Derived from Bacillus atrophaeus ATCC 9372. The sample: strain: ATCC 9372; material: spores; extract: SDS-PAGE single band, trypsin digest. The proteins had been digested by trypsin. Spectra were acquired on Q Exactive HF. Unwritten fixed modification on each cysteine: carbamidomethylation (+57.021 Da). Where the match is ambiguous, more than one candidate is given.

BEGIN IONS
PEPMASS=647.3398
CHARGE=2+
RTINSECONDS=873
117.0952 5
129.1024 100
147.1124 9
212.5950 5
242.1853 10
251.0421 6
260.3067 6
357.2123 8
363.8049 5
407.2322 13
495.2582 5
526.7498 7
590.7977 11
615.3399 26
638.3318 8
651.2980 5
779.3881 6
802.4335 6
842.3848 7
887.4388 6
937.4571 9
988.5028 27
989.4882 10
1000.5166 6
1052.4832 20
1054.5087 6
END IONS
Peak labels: 147.1124 -> y(1); 407.2322 -> y(3); 651.2980 -> y(5); 779.3881 -> y(6); 937.4571 -> y(8); 1052.4832 -> y(9); 526.7498 -> y(9)++; 590.7977 -> y(10)++; 242.1853 -> b(2); 357.2123 -> b(3); 887.4388 -> b(8); 1000.5166 -> b(9); 129.1024 -> y(1)-H2O; 615.3399 -> prec-CH4SO++; 638.3318 -> prec-H2O++
Likeliest peptide: LKDASKEDIM[Oxidation]K
Chance of being right: 0.99
Competing matches: nothing close
Mods: oxidation on M10
Chemical formula: C54H96N14O20S
Intensity explained: 74%
Backbone bonds with an ion: 8 of 10
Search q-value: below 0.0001
Neutral mass: 1292.665 Da
Residues the ladder does not order: A4-S5, E7-D8